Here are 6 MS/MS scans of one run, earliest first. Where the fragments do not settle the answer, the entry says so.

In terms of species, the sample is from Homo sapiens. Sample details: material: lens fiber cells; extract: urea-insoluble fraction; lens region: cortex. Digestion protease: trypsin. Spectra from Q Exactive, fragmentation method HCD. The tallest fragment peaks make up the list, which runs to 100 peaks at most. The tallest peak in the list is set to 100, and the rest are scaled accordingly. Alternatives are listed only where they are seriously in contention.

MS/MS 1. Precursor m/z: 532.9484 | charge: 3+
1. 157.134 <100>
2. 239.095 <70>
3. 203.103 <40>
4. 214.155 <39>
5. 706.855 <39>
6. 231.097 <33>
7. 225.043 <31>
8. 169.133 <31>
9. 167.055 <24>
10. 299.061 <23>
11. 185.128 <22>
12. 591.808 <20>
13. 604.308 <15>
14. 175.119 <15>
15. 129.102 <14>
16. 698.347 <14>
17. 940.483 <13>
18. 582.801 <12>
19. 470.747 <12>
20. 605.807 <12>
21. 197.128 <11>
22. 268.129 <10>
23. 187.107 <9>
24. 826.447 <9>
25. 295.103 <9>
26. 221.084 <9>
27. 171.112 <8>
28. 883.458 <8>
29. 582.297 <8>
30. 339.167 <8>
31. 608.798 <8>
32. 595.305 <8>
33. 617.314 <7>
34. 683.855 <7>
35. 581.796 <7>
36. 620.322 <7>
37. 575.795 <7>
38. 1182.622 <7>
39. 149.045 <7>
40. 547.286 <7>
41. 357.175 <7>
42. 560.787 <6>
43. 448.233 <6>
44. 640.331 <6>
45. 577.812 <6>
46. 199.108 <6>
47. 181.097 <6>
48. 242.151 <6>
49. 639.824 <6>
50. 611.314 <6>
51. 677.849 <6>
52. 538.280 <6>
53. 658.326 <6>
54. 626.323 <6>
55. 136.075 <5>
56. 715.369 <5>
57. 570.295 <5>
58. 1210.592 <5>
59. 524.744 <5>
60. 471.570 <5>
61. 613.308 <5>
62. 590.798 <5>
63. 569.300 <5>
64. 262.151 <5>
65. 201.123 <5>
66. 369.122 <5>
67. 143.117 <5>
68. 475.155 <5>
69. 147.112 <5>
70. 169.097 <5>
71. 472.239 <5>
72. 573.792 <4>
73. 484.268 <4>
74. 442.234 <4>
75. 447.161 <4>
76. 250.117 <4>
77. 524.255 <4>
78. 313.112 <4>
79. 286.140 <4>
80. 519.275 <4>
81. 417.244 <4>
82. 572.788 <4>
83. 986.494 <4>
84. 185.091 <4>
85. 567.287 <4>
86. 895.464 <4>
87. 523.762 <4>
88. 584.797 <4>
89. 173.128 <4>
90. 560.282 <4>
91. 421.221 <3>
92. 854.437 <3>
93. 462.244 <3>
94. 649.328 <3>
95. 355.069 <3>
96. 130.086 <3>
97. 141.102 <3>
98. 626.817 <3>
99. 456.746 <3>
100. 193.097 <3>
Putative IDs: none found

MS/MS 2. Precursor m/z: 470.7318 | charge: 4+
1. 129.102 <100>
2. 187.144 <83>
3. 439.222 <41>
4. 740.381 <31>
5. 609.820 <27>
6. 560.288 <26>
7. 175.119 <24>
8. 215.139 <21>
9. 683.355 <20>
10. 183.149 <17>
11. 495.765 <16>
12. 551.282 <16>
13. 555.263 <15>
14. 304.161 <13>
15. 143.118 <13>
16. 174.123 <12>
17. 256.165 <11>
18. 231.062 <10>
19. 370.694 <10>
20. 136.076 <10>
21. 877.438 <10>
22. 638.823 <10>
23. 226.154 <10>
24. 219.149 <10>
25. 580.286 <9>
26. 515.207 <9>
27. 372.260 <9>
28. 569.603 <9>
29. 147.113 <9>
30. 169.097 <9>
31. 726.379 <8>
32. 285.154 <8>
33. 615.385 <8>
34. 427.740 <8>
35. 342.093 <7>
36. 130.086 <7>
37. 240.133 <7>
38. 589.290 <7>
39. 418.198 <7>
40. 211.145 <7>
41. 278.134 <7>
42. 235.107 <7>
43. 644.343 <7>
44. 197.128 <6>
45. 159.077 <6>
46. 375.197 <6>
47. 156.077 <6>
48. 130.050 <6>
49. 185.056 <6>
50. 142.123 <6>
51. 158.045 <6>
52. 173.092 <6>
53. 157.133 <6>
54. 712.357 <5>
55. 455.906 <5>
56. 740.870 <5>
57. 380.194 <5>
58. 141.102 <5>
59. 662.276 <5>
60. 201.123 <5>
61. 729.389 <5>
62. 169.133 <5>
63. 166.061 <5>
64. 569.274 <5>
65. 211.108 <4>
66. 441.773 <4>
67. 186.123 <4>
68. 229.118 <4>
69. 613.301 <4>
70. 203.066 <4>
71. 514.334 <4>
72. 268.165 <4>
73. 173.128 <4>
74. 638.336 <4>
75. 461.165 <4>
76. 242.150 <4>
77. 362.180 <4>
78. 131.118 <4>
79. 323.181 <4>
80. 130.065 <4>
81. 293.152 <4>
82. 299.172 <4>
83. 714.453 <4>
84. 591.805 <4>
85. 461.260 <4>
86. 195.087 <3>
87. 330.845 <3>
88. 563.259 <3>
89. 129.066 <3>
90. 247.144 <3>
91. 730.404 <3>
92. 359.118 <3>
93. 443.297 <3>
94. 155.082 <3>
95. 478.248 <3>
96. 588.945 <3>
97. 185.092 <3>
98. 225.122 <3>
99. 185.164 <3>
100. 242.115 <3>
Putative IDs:
- [Carbamidomethyl]-VQDDFVEIHGKHNER, 70%
- something unlisted, 30%
Peak identities:
* 175.119 = y1
* 304.161 = y2
* 418.198 = y3
* 555.263 = y4
* 278.134 = y4²⁺
* 683.355 = y5
* 740.381 = y6
* 370.694 = y6²⁺
* 877.438 = y7
* 439.222 = y7²⁺
* 293.152 = y7³⁺
* 495.765 = y8²⁺
* 330.845 = y8³⁺
* 560.288 = y9²⁺
* 609.820 = y10²⁺
* 455.906 = y11³⁺
* 740.870 = y12²⁺
* 285.154 = b2
* 515.207 = b4
* 662.276 = b5
* 569.274 = b14³⁺
* 362.180 = y6-NH3²⁺
* 551.282 = y9-H2O²⁺
* 129.102 = a1
* 186.123 = GK internal
* 195.087 = HG internal
* 201.123 = VE-CO internal
* 203.066 = DD-CO internal
* 211.108 = VE-H2O internal
* 219.149 = FV-CO internal
* 229.118 = VE internal
* 231.062 = DD internal
* 247.144 = FV internal
* 323.181 = HGK internal
* 359.118 = QDD internal
* 380.194 = EIH internal

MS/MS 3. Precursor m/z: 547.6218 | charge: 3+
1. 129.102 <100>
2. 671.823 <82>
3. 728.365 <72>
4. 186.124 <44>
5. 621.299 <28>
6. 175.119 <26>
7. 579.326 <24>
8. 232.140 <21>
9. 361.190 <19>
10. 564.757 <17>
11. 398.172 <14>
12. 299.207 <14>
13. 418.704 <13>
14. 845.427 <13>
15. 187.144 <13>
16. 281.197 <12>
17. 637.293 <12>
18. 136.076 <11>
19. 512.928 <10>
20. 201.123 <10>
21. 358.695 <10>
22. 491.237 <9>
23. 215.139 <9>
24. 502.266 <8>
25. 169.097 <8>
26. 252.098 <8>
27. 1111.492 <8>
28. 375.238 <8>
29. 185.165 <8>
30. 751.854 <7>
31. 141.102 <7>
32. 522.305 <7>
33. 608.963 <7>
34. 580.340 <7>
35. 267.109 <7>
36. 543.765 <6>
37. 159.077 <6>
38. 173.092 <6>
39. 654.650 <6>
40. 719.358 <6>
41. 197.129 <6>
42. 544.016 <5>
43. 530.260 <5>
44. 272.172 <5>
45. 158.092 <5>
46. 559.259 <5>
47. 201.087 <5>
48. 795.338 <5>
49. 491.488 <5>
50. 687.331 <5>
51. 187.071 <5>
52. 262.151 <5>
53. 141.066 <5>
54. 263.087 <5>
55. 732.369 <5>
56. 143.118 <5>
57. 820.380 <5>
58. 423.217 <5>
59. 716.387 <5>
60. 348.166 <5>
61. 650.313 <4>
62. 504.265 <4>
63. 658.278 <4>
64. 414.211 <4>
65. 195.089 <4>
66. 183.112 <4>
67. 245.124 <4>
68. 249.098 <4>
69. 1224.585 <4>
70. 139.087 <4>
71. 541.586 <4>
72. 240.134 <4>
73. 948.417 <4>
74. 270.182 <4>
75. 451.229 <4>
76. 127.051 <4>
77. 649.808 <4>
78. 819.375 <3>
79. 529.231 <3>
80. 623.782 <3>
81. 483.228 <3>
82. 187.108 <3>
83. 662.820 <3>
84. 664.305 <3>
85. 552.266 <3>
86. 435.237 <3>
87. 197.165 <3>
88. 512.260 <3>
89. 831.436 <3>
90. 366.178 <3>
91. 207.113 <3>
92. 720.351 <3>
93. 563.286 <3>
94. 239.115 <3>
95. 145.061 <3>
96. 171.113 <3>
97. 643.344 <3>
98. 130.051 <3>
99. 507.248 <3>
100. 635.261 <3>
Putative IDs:
- GKITLYEDRGFQ[Deamidated]GR, 95%
Formula: C72H113N21O23 | Calculated mass: 1639.8318 Da | Error: +7.2 ppm | Intensity explained: 45% | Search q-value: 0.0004 | Protein: Gamma-crystallin D (CRYGD, P07320) | Organism: Homo sapiens
Peak identities:
* 175.119 = y1
* 232.140 = y2
* 418.704 = y7²⁺
* 483.228 = y8²⁺
* 564.757 = y9²⁺
* 621.299 = y10²⁺
* 671.823 = y11²⁺
* 728.365 = y12²⁺
* 186.124 = b2
* 299.207 = b3
* 158.092 = y1-NH3
* 819.375 = y7-NH3
* 948.417 = y8-NH3
* 662.820 = y11-H2O²⁺
* 719.358 = y12-H2O²⁺
* 169.097 = b2-NH3
* 281.197 = b3-H2O
* 141.102 = b3-H2O²⁺
* 159.077 = Q[Deamidated]G-CO internal
* 187.071 = Q[Deamidated]G internal
* 187.144 = IT-CO internal
* 197.129 = IT-H2O internal
* 215.139 = IT internal
* 507.248 = TLYE internal
* 136.076 = imm Y

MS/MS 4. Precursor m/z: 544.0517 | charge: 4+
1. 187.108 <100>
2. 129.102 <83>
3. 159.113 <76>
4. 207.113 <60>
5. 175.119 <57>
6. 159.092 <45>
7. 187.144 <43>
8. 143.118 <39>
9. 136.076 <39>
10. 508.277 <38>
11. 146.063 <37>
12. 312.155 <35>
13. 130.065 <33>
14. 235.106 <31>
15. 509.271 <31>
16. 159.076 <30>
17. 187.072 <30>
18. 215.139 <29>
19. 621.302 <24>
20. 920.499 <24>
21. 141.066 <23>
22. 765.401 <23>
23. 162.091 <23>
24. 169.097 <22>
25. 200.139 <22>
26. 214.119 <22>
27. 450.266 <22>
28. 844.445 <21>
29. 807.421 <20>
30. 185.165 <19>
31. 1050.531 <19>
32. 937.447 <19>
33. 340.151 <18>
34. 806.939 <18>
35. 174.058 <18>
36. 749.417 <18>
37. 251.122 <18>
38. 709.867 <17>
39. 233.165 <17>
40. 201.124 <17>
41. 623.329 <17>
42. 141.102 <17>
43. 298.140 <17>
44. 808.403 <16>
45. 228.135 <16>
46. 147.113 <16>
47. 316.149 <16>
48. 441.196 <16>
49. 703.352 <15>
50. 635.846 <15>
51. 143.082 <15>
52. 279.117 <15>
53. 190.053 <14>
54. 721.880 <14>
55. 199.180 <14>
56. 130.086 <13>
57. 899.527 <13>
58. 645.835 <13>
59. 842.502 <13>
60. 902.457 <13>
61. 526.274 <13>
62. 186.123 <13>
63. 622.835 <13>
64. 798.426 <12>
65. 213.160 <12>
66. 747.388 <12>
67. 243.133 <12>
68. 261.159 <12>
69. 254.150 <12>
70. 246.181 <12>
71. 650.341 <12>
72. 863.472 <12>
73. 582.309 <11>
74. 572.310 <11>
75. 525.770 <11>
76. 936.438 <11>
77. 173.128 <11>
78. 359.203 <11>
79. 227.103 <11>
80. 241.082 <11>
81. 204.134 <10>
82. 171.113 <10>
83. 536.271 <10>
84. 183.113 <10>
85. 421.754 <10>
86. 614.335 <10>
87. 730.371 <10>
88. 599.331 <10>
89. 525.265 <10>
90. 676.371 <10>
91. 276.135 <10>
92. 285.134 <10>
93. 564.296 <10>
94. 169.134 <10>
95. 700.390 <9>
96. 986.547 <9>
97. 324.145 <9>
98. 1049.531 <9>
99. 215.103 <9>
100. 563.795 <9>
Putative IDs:
- FSVNLDVKHFSPEELK[Carbamidomethyl]VK, 20%
- FSVNLDVKHFSPE[Carbamidomethyl]ELKVK, 5%
- FSVNLDVKHFSPEE[Carbamidomethyl]LKVK, 5%
- FSVNLDVKH[Carbamidomethyl]FSPEELKVK, 5%
- something unlisted, 65%
Peak identities under the best match:
* 147.113 = y1
* 246.181 = y2
* 899.527 = y7
* 450.266 = y7²⁺
* 986.547 = y8
* 635.846 = y10²⁺
* 749.417 = y12²⁺
* 806.939 = y13²⁺
* 863.472 = y14²⁺
* 920.499 = y15²⁺
* 235.106 = b2
* 676.371 = b17³⁺
* 129.102 = y1-H2O
* 130.086 = y1-NH3
* 798.426 = y13-NH3²⁺
* 207.113 = a2

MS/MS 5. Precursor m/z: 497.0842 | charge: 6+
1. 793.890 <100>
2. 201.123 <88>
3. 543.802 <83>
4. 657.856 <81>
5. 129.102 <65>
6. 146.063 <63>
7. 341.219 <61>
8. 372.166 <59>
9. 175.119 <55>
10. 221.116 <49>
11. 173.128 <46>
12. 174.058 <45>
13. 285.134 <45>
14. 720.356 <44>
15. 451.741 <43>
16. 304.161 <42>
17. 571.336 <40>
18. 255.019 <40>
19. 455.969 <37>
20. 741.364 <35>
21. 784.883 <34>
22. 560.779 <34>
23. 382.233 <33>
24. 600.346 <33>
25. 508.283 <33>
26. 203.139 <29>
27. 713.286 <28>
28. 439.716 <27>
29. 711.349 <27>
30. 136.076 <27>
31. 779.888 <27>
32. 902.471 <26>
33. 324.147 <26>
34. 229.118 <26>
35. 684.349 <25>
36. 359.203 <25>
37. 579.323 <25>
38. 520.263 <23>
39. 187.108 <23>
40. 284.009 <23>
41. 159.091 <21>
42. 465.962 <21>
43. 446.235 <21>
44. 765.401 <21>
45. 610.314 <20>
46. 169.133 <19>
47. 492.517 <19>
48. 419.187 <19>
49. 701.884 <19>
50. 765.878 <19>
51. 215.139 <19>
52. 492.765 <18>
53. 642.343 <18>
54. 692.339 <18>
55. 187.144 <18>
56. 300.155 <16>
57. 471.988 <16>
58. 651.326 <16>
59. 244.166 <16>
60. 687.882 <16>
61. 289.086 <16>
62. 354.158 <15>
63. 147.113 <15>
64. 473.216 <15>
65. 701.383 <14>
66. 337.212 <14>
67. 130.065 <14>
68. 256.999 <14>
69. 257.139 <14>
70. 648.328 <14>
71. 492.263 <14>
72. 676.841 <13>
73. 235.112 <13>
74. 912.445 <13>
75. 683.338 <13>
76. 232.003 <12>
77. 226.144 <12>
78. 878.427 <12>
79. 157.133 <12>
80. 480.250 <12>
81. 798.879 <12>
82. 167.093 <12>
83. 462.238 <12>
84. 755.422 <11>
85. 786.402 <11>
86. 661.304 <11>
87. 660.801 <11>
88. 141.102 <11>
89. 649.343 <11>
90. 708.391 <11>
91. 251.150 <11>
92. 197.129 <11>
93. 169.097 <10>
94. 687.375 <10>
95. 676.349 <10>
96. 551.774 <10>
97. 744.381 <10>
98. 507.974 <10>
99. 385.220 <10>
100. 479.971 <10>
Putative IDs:
- HFSPEDLTVKVQDDFVEIHGKHN[Deamidated]ER, 98%
Formula: C131H197N37O43 | Calculated mass: 2976.4366 Da | Error: +8.4 ppm | Intensity explained: 20% | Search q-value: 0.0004 | Protein: Alpha-crystallin A chain (CRYAA, P02489) | Organism: Homo sapiens
Peak identities:
* 175.119 = y1
* 304.161 = y2
* 419.187 = y3
* 684.349 = y5
* 741.364 = y6
* 878.427 = y7
* 439.716 = y7²⁺
* 560.779 = y9²⁺
* 610.314 = y10²⁺
* 798.879 = y13²⁺
* 912.445 = y15²⁺
* 651.326 = y16³⁺
* 285.134 = b2
* 372.166 = b3
* 235.112 = b4²⁺
* 713.286 = b6
* 551.774 = y9-H2O²⁺
* 354.158 = b3-H2O
* 257.139 = a2

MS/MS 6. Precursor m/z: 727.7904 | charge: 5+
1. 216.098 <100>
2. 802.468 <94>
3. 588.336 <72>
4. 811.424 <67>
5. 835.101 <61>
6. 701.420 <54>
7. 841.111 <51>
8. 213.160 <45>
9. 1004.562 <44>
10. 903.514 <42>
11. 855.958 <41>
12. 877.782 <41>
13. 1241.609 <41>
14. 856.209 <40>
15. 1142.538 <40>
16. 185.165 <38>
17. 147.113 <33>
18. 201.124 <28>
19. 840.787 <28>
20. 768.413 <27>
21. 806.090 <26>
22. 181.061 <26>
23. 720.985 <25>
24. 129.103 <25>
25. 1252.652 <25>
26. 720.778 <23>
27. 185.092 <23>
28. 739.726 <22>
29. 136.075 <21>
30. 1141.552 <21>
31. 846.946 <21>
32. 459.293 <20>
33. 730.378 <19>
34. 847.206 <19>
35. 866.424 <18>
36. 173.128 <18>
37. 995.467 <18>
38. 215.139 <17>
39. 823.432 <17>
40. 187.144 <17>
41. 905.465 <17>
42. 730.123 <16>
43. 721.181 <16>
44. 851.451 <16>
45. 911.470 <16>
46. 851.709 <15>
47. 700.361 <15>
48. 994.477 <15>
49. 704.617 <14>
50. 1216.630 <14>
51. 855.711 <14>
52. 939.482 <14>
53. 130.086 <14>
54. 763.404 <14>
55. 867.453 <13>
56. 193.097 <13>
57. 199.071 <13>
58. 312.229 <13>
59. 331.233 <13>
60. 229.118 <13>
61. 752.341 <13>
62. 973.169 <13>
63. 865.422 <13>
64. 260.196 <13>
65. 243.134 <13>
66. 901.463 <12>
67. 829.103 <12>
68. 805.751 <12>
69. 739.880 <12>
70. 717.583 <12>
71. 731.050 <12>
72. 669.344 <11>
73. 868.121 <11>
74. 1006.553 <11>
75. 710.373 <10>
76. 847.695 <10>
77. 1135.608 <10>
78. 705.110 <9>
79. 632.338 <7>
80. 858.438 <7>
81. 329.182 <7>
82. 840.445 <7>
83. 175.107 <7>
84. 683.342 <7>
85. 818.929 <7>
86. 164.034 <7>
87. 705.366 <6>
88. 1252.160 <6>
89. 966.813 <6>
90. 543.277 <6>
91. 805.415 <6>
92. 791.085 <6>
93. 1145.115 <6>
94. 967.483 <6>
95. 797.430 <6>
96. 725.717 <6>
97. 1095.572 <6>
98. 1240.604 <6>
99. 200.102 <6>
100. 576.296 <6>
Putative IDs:
- SQLEEGREVLSHLQAQRVELQ[Deamidated]AQTTTLEQAIK, 70%
- SQLEEGREVLSHLQ[Deamidated]AQRVELQAQTTTLEQAIK, 10%
- SQLEEGREVLSHLQAQ[Deamidated]RVELQAQTTTLEQAIK, 10%
Protein: Filensin (BFSP1, Q12934) | Organism: Homo sapiens
Peak identities under the best match:
* 147.113 = y1
* 260.196 = y2
* 331.233 = y3
* 459.293 = y4
* 588.336 = y5
* 701.420 = y6
* 802.468 = y7
* 903.514 = y8
* 1004.562 = y9
* 216.098 = b2
* 329.182 = b3
* 683.342 = b12²⁺
* 739.880 = b13²⁺
* 1095.572 = b19²⁺
* 768.413 = b20³⁺
* 1216.630 = b21²⁺
* 811.424 = b21³⁺
* 1252.160 = b22²⁺
* 835.101 = b22³⁺
* 877.782 = b23³⁺
* 911.470 = b24³⁺
* 129.103 = y1-H2O
* 130.086 = y1-NH3
* 199.071 = b2-NH3